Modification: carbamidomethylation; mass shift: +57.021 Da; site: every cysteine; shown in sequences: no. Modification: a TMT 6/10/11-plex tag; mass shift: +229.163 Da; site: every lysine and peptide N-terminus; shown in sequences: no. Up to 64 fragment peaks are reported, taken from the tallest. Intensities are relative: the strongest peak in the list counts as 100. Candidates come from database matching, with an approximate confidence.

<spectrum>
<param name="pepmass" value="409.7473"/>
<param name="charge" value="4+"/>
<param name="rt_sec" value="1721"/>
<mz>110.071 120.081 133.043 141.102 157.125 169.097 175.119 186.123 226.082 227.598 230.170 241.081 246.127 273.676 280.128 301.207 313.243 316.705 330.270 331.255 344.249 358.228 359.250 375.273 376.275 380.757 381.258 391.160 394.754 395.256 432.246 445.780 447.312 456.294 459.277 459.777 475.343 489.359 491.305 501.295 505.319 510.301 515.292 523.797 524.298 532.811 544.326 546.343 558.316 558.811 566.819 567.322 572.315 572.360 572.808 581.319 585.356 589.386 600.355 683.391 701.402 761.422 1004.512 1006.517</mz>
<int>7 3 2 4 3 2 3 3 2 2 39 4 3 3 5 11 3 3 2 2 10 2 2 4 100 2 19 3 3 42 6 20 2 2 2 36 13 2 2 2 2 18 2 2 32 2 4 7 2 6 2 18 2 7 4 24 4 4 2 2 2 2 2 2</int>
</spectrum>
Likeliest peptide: AMKEENVK (0.99)
Mods: only the fixed ones; Calculated mass: 1634.9634 Da; Mass error: -2.0 ppm; Share of listed intensity explained: 61%; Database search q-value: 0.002; Protein: Carbamoyl-phosphate synthase [ammonia], mitochondrial (Cps1, Q8C196); Protein positions: 451-458; Species: Mus musculus; Residues the ladder does not order: none
Assigned peaks: cleaved tag = 230.17; b1 = 301.21; y1-NH3 = 359.25; y1 = 376.28; b3++ = 395.26; b2 = 432.25; b4++ = 459.78; y2 = 475.34; b5-H2O++ = 515.29; b5++ = 524.30; b6-H2O++ = 572.32; y3-NH3 = 572.36; b6-NH3++ = 572.81; b6++ = 581.32; y3 = 589.39; y4-NH3 = 701.40

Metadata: organism=Mus musculus. Conditions of this sample: strain: C57BL/6N; sex: male and female mixed in TMT set. The proteins underwent trypsin digestion. Note that the data were acquired on Orbitrap Exploris 240 with HCD fragmentation.